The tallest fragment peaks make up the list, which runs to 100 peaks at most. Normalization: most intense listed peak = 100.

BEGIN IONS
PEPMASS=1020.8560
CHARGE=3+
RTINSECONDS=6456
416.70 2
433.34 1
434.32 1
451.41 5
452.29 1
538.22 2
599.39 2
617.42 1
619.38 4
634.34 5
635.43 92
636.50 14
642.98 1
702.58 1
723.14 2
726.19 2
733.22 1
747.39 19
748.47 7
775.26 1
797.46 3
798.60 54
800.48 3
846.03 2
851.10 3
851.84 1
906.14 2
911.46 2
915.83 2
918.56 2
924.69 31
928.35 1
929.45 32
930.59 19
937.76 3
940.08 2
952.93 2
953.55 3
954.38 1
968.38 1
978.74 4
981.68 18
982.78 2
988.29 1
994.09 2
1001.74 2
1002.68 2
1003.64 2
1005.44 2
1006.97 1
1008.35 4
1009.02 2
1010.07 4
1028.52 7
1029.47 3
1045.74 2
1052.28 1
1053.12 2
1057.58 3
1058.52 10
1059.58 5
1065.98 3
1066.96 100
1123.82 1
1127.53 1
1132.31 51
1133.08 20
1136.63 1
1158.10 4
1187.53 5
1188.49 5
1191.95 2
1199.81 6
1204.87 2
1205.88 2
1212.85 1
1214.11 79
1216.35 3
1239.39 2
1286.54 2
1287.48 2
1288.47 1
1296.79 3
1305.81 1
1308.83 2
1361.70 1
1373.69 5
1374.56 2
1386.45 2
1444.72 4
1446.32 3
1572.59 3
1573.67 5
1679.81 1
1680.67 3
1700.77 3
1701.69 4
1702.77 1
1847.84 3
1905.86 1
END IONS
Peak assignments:
1066.96 → b_16²⁺
635.43 → y_3
798.60 → y_4
1132.31 → b_17²⁺
929.45 → y_5
924.69 → b_12²⁺
930.59 → y_5 13C
747.39 → b_3
981.68 → b_14²⁺
636.50 → y_3 13C
1058.52 → b_6
1028.52 → y_6
748.47 → b_3 13C
1059.58 → b_6 13C
1187.53 → b_7
1373.69 → b_8
1188.49 → b_7 13C
451.41 → y_1
619.38 → b_2
1444.72 → b_9
1572.59 → b_10
851.10 → b_11²⁺
937.76 → y_14²⁺
1700.77 → b_11
1057.58 → b_16-H2O²⁺
1029.47 → y_6 13C
1847.84 → b_12
1296.79 → b_20-H2O²⁺
1374.56 → b_8 13C
538.22 → y_2
452.29 → y_1 13C
Best match: (tmtpro)-QWQPDVEWAQQFGGAVMYPSK(tmtpro)
Posterior probability: 99%
Next best: none
PTMs: a TMTpro tag on the N-terminus and a TMTpro tag on K21
Formula: C129[13C]14H208N30[15N]4O38S
Monoisotopic mass: 3059.5461 Da
Mass error: +0.0 ppm
Matched intensity: 68%
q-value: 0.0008
Protein match: NADH dehydrogenase [ubiquinone] iron-sulfur protein 2, mitochondrial (NDUFS2, O75306)
Protein positions: 36-56
Species: Homo sapiens
Precursor neutral mass: 3059.546 Da
Residues whose order the peaks leave open: Q1-W2, P4-V6

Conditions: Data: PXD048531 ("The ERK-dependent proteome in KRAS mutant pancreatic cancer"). This one is from Homo sapiens. Recorded for this sample: material: cultured cells; health: pancreatic ductal adenocarcinoma (KRAS mutant); extract: total peptides (global proteome); multiplexed conditions: SCH772984 1 uM vs vehicle (DMSO), 1 h and 24 h; fraction: 16. The proteins underwent trypsin digestion. Acquisition: CID on Orbitrap Fusion Lumos. MS2 resolution: low (0.5 m/z tolerance).